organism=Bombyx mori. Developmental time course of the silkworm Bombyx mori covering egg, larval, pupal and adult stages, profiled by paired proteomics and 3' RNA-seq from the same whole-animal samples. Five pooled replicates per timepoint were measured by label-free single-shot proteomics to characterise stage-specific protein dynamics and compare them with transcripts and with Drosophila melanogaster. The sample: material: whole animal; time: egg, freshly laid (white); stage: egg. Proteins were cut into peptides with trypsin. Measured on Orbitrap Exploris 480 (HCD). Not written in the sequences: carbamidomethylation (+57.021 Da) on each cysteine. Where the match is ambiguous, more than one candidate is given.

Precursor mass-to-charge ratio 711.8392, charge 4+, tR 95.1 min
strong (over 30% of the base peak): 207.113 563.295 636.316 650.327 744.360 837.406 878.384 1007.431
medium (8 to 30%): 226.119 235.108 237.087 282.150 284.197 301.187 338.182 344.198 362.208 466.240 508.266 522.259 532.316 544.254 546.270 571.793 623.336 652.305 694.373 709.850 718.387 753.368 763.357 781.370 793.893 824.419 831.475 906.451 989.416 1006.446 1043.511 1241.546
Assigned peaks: nothing assigned
Sequences that fit: no confident match